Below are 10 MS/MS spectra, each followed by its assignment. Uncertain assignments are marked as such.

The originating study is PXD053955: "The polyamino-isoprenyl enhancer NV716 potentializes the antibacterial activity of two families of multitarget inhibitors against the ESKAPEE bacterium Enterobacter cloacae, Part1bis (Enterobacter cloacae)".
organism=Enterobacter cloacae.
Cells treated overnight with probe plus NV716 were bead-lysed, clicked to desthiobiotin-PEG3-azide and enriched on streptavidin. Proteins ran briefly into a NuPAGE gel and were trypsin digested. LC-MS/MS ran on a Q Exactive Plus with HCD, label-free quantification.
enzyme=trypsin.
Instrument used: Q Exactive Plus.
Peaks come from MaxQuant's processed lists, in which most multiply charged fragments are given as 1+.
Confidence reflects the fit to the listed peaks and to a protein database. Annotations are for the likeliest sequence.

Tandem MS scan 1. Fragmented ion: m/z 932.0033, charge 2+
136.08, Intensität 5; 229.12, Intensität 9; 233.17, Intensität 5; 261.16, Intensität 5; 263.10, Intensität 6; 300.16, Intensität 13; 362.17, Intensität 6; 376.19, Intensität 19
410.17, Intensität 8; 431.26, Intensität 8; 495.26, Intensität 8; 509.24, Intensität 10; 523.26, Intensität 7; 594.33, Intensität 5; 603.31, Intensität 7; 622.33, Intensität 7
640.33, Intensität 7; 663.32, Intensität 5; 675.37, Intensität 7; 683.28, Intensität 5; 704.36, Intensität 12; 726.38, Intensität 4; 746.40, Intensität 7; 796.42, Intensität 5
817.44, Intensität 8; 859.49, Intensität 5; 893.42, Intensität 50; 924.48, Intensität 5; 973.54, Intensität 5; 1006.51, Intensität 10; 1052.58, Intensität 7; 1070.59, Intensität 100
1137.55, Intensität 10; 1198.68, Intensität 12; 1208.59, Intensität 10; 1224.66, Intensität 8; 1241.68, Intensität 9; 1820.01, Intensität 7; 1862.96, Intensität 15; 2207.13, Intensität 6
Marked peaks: y4 (431.26); y6 +GD (603.31); y7 +T (704.36); y8 +I (817.44); y10 +GV (973.54); y11 +P (1070.59); y12 +K(carb) (1241.68); b2 +IF (261.16); b3 +D (376.19); b4 +F (523.26); b5 +V (622.33); y11-H2O (1052.58); y12-NH3 (1224.66); a2 (233.17); a4 (495.26); a5 (594.33); internal FD (263.10); internal DFV (362.17); internal FDF (410.17); internal FDFV (509.24)
Suggested sequence: IFDFVK(carb)PGVITGDGVQK
Confidence: 90%
Explained intensity: 56% | Protein: Fructose-bisphosphate aldolase (fbaA, A0A7H8UE47) | Residues: 4-20 | Neutral mass: 1861.992 Da

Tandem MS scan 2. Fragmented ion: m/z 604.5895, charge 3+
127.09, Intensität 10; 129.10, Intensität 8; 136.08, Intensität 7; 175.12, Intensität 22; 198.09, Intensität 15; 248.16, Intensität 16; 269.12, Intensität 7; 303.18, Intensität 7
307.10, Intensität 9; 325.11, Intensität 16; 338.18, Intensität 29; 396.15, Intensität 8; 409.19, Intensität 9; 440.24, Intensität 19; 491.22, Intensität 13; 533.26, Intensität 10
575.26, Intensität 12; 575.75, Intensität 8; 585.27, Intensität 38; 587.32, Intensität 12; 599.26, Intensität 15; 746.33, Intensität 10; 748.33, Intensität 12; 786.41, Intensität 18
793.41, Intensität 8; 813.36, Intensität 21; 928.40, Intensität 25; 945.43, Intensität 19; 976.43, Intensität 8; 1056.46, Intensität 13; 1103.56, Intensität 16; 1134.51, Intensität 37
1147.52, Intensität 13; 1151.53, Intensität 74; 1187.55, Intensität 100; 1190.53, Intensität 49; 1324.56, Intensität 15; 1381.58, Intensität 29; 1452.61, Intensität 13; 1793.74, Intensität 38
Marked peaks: y1 +R (175.12); y5 (491.22); y8 +GQH (813.36); y9 +Y (976.43); y11(2+) +SS (575.75); y13 +SS (1324.56); y14 +G (1381.58); y15 +A (1452.61); b7 (575.26); imm Y (136.08)
Suggested sequence: QGSSAGSSSSYGQHGS(fo)GSR
Confidence: 45%
Other possibilities: QGSSAGSSSSYGQHGSGS(fo)R (confidence 45%)
Protein: Hornerin (HRNR, Q86YZ3) | Residues: 507-525 | Neutral mass: 1810.747 Da

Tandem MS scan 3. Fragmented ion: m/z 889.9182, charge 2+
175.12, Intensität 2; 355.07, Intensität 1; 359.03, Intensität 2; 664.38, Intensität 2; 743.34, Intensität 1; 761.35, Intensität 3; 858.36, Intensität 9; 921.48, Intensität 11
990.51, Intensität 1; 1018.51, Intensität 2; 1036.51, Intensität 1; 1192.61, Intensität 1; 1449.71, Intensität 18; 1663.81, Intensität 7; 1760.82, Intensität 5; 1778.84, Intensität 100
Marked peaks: y1 +R (175.12); y6 (664.38); y9 +GAE (921.48); y10 +N(deam) (1036.51); y11 +R (1192.61); y14 +GAE (1449.71); y16 +VD (1663.81); b7 (743.34); b8 +N(deam) (858.36); parent (1778.84)
Suggested sequence: DVDGAERN(deam)GAEGVGLYR
Confidence: 90%
Explained intensity: 92% | Neutral mass: 1777.822 Da

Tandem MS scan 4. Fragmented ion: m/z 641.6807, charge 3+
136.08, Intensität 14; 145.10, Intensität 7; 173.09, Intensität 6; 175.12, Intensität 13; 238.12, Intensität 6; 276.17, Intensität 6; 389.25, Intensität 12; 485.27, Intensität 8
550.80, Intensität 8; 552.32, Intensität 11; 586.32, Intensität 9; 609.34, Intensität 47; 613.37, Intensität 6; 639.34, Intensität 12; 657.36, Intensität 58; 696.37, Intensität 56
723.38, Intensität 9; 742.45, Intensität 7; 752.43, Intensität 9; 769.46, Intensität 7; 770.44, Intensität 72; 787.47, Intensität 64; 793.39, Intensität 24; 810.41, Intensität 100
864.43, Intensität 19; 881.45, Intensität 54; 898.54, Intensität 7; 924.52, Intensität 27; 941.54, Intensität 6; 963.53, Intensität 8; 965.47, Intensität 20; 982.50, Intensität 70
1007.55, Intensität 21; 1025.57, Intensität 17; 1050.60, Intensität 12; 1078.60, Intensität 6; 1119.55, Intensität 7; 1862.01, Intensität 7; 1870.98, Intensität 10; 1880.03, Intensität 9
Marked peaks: no ion series assigned
Suggested sequence: unassigned
Neutral mass: 1922.020 Da

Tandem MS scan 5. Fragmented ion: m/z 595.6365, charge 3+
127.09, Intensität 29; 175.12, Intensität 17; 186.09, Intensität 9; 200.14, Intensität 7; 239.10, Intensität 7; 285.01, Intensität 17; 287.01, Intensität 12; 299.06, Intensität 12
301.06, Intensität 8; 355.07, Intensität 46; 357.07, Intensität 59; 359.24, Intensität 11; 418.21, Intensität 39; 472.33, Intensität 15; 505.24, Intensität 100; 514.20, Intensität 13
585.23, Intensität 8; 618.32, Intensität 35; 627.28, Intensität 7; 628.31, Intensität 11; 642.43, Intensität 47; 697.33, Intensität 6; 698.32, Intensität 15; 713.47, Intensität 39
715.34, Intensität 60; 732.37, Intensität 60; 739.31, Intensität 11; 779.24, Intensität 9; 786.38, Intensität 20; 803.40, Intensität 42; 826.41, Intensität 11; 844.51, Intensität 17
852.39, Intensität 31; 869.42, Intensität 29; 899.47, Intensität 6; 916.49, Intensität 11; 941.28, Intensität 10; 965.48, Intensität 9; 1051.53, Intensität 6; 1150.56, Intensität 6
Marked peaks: no ion series assigned
Suggested sequence: no reliable match
Neutral mass: 1783.888 Da

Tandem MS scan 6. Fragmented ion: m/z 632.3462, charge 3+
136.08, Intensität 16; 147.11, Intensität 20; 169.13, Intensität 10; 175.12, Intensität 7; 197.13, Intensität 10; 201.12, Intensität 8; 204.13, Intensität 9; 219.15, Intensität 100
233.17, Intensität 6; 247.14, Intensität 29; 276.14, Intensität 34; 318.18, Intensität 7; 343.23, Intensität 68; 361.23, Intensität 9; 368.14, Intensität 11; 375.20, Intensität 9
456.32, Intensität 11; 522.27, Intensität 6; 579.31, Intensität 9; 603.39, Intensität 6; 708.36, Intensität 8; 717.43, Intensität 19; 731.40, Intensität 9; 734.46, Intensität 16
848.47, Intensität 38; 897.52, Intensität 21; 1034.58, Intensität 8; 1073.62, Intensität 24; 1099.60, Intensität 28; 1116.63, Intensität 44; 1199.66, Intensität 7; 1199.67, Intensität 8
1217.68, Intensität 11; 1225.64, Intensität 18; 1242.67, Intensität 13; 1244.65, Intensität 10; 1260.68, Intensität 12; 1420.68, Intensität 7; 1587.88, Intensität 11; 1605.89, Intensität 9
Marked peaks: y1 +K (147.11); y3 +PV (343.23); y4 +L (456.32); y5 +F (603.39); y6 +N (717.43); y7 +M (848.47); y9 +PK(carb) (1116.63); y11 +GS (1260.68); b2 +FV (247.14); b3 +A (318.18); b4 +G (375.20); b5 +F (522.27); y9-NH3 (1099.60); y11-H2O (1242.67); a2 (219.15); internal PV-CO (169.13); internal PV (197.13); internal AGF (276.14)
Suggested sequence: FVAGFIGSPK(carb)MNFLPVK
Confidence: 90%
Explained intensity: 66% | Neutral mass: 1894.017 Da

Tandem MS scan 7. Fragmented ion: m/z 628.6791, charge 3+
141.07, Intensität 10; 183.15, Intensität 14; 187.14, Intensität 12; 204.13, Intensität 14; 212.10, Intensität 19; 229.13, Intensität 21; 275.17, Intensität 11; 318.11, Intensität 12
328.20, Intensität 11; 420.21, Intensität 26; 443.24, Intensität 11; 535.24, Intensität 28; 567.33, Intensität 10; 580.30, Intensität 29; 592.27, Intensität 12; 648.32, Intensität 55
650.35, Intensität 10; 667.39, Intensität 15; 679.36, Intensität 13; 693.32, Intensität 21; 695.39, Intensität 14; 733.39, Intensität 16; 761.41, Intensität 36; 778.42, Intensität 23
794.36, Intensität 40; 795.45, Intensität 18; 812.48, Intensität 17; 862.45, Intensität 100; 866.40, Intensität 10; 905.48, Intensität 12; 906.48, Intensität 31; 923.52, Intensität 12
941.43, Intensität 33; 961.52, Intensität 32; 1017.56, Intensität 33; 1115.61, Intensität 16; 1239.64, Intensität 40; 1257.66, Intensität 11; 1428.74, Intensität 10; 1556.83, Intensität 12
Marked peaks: y2 +GK (204.13); y4 +SE (420.21); y5 +D (535.24); y6 +I (648.32); y7 +I (761.41); y8 +T (862.45); y9 +V (961.52); y13 (1428.74); y14 +K (1556.83); b2 +GK(carb) (229.13); b3 +V (328.20); b6 +KPN (667.39); b7 +Q (795.45); b8 +Q (923.52); b2-NH3 (212.10); b7-NH3 (778.42); b8-NH3 (906.48)
Suggested sequence: GK(carb)VKPNQQVTIIDSEGK
Confidence: 85%
Other possibilities: something else (confidence 15%)
Explained intensity: 53% | Neutral mass: 1883.015 Da

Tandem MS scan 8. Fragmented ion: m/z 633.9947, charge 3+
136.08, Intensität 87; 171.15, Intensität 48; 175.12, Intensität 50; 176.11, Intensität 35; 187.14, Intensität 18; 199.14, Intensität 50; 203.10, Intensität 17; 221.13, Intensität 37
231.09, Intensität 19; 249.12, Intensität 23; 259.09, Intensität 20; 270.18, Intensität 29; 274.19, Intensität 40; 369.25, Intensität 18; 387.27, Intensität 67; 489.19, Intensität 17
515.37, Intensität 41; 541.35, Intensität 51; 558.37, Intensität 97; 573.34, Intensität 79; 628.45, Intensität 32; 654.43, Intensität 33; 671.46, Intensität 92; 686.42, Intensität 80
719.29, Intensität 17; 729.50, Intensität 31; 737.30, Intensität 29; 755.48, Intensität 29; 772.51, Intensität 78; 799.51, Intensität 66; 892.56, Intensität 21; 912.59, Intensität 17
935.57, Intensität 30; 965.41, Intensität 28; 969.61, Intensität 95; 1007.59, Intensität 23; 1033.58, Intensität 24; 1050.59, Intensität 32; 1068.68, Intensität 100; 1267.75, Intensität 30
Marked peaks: y1 +R (175.12); y2 +V (274.19); y3 +L (387.27); y4 +K(carb) (558.37); y5 +I (671.46); y6 +T (772.51); y7 +Y (935.57); y8 +D (1050.59); b2 +FT (249.12); b6 (737.30); b8 +ID (965.41); y4-NH3 (541.35); y5-NH3 (654.43); y6-NH3 (755.48); y8-NH3 (1033.58); y9-H2O(2+) (573.34); b6-H2O (719.29); a2 (221.13); internal TT (203.10); internal TE (231.09); internal EE (259.09); internal TEEE (489.19); imm Y (136.08)
Suggested sequence: FTTEEEIDYTIK(carb)LVR
Confidence: 90%
Explained intensity: 57% | Protein: Cysteine desulfurase IscS (iscS, A0AA42QW76) | Residues: 360-374 | Neutral mass: 1898.962 Da

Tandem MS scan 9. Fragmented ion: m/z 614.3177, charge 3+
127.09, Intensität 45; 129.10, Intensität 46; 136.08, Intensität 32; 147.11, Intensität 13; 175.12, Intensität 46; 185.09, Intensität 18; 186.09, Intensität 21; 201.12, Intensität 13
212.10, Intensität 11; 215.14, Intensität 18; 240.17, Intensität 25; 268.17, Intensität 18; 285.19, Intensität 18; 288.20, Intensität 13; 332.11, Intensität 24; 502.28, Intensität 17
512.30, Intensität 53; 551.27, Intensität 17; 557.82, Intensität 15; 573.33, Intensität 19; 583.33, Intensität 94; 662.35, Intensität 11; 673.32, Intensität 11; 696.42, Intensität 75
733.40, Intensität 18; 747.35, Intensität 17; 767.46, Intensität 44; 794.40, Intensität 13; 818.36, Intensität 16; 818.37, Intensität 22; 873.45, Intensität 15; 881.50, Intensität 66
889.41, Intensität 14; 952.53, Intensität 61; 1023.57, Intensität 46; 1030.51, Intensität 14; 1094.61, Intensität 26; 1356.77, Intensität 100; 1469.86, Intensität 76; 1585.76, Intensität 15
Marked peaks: y1 +R (175.12); y2 +L (288.20); y4 +SH (512.30); y5 +A (583.33); y6 +L (696.42); y7 +A (767.46); y8 +N (881.50); y9 +A (952.53); y10 +A (1023.57); y11 +A (1094.61); b2 +LK(carb) (285.19); b7 (818.37); b8 +A (889.41); b2-NH3 (268.17); internal AN (186.09); internal SED (332.11)
Suggested sequence: LK(carb)SEDMAAANALASHLR
Confidence: 45%
Other possibilities: (carb)-LKSEDMAAANALASHLR (confidence 35%); something else (confidence 20%)
Protein: Cysteine--tRNA ligase (cysS, A0A421ILF2) | Residues: 369-385 | Neutral mass: 1839.931 Da

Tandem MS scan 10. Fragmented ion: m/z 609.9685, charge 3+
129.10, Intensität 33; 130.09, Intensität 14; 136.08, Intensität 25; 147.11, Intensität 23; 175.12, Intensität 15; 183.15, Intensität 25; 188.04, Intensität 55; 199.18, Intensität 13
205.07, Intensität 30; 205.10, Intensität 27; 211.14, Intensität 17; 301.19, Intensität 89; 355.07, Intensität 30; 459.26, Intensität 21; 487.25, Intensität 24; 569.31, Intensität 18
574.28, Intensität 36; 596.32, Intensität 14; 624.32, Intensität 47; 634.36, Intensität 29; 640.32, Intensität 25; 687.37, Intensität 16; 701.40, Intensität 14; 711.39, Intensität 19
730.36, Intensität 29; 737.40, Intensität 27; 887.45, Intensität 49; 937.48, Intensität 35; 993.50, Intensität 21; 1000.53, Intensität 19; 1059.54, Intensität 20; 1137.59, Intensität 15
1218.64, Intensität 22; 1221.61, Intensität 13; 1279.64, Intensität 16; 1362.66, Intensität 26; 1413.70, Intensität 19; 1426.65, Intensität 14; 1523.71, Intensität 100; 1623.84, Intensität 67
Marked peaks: y1 +K (147.11); y3 +PG (301.19); y5 +GT (459.26); y6 +N(deam) (574.28); y7 +L (687.37); y9 +AE (887.45); y10 +I (1000.53); y11 +H (1137.59); y11(2+) (569.31); y13 +FE (1413.70); y15 +PL (1623.84); b2 +GM(ox) (205.07); y1-H2O (129.10); y1-NH3 (130.09); b13-CH4SO (1362.66); internal PLFE (487.25); internal PLFEH (624.32); internal PLFEHI (737.40)
Suggested sequence: GM(ox)PLFEHIAELN(deam)GTPGK
Confidence: 99%
Explained intensity: 50% | Protein: Enolase (eno, A0AB37VLA4) | Residues: 127-143 | Neutral mass: 1826.884 Da